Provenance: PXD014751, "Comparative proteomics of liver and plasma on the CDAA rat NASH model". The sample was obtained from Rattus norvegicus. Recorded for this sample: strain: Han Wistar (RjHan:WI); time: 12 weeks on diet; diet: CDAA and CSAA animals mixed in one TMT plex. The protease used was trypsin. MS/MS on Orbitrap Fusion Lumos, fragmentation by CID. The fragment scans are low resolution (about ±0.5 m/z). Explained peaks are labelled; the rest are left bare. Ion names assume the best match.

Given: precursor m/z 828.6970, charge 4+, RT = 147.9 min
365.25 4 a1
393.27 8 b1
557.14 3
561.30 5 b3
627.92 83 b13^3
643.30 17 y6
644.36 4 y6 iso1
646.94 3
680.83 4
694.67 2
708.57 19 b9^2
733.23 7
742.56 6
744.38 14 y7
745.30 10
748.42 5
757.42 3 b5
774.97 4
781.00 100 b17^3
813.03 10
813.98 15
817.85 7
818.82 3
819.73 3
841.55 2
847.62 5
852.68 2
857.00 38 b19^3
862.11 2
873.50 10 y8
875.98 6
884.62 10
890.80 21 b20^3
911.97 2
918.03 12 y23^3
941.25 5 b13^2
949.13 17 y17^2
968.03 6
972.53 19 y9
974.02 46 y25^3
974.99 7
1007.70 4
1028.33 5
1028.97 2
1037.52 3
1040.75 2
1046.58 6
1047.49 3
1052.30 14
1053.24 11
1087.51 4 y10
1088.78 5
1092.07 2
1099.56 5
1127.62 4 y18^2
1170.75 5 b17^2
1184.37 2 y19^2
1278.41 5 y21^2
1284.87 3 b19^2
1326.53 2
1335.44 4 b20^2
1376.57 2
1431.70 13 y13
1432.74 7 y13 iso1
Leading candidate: [TMT6plex]-YPAPVTSLK[TMT6plex]PRPDGTWDVETPQGSVR
Assignment confidence: high, 99%
Error: -3.8 ppm; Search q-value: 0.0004; Protein match: Dimethylglycine dehydrogenase, mitochondrial (Dmgdh, Q63342); Protein positions: 208-233